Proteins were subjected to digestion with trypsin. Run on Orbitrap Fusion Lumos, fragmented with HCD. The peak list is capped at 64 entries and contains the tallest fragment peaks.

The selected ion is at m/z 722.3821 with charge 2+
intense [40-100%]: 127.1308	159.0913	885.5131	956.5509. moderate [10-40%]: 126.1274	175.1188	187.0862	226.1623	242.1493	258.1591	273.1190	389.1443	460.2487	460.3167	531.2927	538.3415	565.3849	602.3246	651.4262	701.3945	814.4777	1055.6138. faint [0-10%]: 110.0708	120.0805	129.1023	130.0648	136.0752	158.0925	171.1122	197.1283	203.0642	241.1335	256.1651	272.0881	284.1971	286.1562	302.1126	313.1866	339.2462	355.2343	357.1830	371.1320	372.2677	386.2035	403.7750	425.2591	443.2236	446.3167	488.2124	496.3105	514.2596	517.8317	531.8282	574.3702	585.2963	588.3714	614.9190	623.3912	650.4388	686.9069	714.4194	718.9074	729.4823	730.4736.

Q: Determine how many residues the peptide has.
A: A total of 14 residues.

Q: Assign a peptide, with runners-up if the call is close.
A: SDWVAALVAAGLDR (99%)

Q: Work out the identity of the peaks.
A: y1-NH3 = 158.09; W immonium = 159.09; internal VA = 171.11; y1 = 175.12; b2 = 203.06; internal VAA = 242.15; internal AAL = 256.17; internal WV-CO = 258.16; y2-NH3 = 273.12; internal ALV = 284.20; internal WV = 286.16; internal DW = 302.11; internal AAGL = 313.19; internal VAAL = 355.23; b3-H2O = 371.13; y3-NH3 = 386.20; b3 = 389.14; y4-NH3 = 443.22; y4 = 460.25; b4 = 488.21; y5-NH3 = 514.26; y5 = 531.29; y6-NH3 = 585.30; y6 = 602.32; y7 = 701.39; y8 = 814.48; y9 = 885.51; y10 = 956.55; y11 = 1055.61

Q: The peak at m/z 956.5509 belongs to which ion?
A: The peak at m/z 956.5509 belongs to y10, i.e. the last 10 residues (AALVAAGLDR), charge 1+.